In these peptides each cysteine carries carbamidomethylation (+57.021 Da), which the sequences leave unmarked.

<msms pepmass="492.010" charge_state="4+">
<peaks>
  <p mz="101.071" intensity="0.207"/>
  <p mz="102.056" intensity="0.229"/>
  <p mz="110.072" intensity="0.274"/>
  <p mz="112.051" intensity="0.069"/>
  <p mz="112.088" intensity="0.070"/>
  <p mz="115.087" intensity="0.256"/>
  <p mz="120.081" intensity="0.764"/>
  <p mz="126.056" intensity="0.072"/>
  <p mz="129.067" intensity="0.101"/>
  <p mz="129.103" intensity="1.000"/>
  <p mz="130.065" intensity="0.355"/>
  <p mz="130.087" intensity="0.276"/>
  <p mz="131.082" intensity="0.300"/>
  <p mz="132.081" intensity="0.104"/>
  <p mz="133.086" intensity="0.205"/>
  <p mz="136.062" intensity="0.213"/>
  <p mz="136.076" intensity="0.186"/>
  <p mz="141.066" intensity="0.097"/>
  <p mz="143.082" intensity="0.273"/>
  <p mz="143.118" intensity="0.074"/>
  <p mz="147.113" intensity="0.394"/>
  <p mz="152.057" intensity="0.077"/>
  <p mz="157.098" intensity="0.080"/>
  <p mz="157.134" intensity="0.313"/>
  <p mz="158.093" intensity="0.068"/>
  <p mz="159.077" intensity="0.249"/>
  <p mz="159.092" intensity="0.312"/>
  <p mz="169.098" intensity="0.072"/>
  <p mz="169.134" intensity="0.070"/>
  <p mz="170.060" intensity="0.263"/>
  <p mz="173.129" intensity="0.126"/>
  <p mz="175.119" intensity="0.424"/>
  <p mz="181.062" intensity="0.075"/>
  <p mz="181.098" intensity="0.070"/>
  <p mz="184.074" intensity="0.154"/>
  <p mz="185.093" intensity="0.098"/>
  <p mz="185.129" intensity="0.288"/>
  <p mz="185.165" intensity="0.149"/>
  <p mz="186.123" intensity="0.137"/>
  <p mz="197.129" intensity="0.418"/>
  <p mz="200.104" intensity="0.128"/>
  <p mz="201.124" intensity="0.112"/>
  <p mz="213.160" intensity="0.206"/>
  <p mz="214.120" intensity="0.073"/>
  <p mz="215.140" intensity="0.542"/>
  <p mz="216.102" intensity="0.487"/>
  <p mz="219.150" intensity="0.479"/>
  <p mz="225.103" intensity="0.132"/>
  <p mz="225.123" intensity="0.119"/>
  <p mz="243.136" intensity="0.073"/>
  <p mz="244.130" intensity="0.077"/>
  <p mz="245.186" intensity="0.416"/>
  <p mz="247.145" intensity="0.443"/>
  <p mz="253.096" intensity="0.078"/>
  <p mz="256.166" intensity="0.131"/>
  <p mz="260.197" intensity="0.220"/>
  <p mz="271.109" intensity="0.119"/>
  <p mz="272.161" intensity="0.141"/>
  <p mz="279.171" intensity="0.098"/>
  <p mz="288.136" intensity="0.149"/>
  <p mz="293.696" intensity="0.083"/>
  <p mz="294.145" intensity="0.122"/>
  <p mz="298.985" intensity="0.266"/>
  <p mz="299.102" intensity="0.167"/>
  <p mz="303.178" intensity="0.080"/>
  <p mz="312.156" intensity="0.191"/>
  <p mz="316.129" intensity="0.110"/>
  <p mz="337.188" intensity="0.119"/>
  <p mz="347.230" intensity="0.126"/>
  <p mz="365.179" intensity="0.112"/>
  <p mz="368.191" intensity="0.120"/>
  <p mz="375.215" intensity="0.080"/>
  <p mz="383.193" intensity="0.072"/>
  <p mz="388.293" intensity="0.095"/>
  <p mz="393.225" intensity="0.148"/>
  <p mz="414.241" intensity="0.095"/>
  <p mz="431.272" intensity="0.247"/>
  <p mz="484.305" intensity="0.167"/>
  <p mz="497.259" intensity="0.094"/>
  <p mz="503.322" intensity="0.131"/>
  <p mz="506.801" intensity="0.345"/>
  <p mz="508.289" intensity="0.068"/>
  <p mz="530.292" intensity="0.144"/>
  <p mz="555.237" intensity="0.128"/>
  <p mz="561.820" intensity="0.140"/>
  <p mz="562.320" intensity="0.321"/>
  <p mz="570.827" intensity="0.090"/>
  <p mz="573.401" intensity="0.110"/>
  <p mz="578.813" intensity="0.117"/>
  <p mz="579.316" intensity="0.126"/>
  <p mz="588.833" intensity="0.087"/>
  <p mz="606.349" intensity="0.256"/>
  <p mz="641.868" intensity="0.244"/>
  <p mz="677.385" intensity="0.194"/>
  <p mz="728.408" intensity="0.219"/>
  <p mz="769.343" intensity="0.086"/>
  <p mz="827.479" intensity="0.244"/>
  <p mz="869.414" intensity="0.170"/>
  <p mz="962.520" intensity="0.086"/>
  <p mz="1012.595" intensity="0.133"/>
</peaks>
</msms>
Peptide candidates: {"ELSALAAAQGKVS(ph)LDKQR": "very high"}
Mods: phosphorylation on S13 | Theoretical neutral mass: 1964.0092 Da | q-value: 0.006 | Source protein: Inositol hexakisphosphate and diphosphoinositol-pentakisphosphate kinase (NCU07010, V5IPD8) | Location: 853-870 | Species: Neurospora crassa
Assigned peaks: {"a2": 215.140, "y1": 175.119, "y9-H3PO4++": 506.801, "y11-H3PO4++": 606.349, "y3": 431.272, "y12-H3PO4++": 641.868, "y7-H3PO4": 827.479, "a1": 102.056, "y6-H3PO4": 728.408, "Imm-Q": 101.071, "y13-H3PO4++": 677.385, "b3-H2O": 312.156, "internal LSA": 272.161, "b12-NH3++": 561.820, "y9-H3PO4": 1012.595, "internal ALA": 256.166, "b2-H2O": 225.123, "y3-NH3": 414.241, "y10-H3PO4++": 570.827, "y2": 303.178, "b2": 243.136, "internal AAA": 214.120, "b4-H2O": 383.193, "Imm-R-NH3": 112.088, "y1-NH3": 158.093}

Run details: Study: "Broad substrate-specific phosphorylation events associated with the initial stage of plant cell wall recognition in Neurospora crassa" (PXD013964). The biological material was derived from Neurospora crassa. The enzyme used for digestion was trypsin. Acquired on Q Exactive.